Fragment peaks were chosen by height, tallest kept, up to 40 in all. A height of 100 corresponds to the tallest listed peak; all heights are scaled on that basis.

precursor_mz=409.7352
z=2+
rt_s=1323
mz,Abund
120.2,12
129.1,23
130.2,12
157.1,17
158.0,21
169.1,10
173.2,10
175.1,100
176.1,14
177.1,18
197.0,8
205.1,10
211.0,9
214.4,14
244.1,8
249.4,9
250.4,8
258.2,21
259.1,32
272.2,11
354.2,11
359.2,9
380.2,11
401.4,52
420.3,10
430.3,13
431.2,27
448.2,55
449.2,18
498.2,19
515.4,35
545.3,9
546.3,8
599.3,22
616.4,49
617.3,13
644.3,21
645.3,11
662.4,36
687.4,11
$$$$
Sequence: RFGSPVR
Estimated probability: 99%
Alternative assignments: -
Error: -0.0 ppm
Share of listed intensity explained: 50%
Cleavages seen: 5 of 6
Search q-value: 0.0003
Protein match: Polyphosphate kinase (ppk, A0QUZ3)
Location: 308-314
Taxon: Mycolicibacterium smegmatis
Fragment matches: 129.1 = a1, 157.1 = y1-H2O, 175.1 = y1, 258.2 = y5++, 354.2 = y3-NH3, 430.3 = b4-H2O, 431.2 = b4-NH3, 448.2 = b4, 449.2 = b4 iso1, 498.2 = y5-NH3, 515.4 = y5, 545.3 = b5, 644.3 = b6, 662.4 = y6

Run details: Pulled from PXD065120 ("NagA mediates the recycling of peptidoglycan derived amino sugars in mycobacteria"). Sample from Mycolicibacterium smegmatis. The sample: material: whole cells; medium: Middlebrook 7H9; time: mid-exponential phase (OD600 0.8); genotype: nagA deletion mutant. Digestion protease: trypsin. Spectra were acquired on Orbitrap Fusion. Fragment m/z values are accurate only to about 0.5.